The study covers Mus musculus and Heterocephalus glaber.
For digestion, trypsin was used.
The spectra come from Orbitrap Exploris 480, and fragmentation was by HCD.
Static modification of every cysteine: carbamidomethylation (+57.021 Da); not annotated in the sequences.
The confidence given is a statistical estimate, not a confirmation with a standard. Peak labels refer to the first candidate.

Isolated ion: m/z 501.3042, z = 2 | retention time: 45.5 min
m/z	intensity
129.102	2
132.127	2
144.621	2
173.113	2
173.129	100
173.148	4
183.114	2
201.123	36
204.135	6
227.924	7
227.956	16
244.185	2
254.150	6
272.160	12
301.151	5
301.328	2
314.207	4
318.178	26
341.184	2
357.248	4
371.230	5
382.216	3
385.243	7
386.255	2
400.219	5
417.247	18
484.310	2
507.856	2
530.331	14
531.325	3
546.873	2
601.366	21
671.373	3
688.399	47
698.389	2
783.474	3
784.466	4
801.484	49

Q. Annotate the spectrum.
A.
| m/z | ion |
|---|---|
| 204.135 | y2 +GK |
| 318.178 | y3 +N |
| 417.247 | y4 +V |
| 530.331 | y5 +L |
| 601.366 | y6 +A |
| 688.399 | y7 +S |
| 801.484 | y8 +L |
| 201.123 | b2 +SI |
| 314.207 | b3 +L |
| 129.102 | y1-H2O |
| 301.151 | y3-NH3 |
| 400.219 | y4-NH3 |
| 671.373 | y7-NH3 |
| 783.474 | y8-H2O |
| 183.114 | b2-H2O |
| 173.129 | a2 |
| 254.150 | internal LSA-H2O |
| 272.160 | internal LSA |
| 371.230 | internal SALV |
| 385.243 | internal ILSA |

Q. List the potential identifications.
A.
  SILSALVNGK | firm